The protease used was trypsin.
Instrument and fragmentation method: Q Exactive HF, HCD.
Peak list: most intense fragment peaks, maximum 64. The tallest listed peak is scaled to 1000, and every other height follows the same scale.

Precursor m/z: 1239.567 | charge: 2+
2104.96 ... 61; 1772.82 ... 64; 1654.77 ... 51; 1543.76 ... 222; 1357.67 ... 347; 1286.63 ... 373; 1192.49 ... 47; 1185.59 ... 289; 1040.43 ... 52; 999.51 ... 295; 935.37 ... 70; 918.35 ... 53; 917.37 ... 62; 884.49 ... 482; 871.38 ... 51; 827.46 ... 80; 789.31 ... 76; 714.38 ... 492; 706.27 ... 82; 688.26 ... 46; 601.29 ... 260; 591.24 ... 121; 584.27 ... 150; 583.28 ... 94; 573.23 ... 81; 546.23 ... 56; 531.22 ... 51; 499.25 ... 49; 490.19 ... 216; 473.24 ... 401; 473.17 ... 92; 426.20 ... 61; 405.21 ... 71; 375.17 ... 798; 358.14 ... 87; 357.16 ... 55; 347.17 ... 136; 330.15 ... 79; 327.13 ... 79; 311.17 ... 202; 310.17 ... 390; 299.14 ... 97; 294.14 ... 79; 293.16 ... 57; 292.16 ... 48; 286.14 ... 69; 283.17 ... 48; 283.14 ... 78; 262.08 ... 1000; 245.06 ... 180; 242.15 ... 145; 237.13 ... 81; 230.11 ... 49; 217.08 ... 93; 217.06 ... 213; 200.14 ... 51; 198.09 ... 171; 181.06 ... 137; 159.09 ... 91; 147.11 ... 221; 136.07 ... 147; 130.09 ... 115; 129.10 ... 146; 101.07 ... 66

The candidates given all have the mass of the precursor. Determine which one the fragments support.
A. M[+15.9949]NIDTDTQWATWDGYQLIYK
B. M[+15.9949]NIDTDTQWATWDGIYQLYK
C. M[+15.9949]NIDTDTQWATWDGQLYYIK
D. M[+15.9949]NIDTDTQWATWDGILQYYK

The answer is D.

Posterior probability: 99%
Fragment annotation:
- 147.11: y1
- 310.17: y2
- 473.24: y3
- 601.29: y4
- 714.38: y5
- 827.46: y6
- 884.49: y7
- 999.51: y8
- 1185.59: y9
- 1286.63: y10
- 1357.67: y11
- 1543.76: y12
- 262.08: b2
- 375.17: b3
- 490.19: b4
- 591.24: b5
- 706.27: b6
- 935.37: b8
- 1192.49: b10
- 129.10: y1-H2O
- 130.09: y1-NH3
- 292.16: y2-H2O
- 583.28: y4-H2O
- 584.27: y4-NH3
- 198.09: b2-CH4SO
- 245.06: b2-NH3
- 311.17: b3-CH4SO
- 357.16: b3-H2O
- 358.14: b3-NH3
- 426.20: b4-CH4SO
- 473.17: b4-NH3
- 573.23: b5-H2O
- 688.26: b6-H2O
- 789.31: b7-H2O
- 871.38: b8-CH4SO
- 917.37: b8-H2O
- 918.35: b8-NH3
- 2104.96: b18-CH4SO
- 347.17: a3
- 217.08: DT internal
- 230.11: TQ internal
- 242.15: LQ internal
- 286.14: DGI internal
- 405.21: LQY internal
- 531.22: DTQW internal
- 101.07: imm(Q)
- 136.07: imm(Y)
- 159.09: imm(W)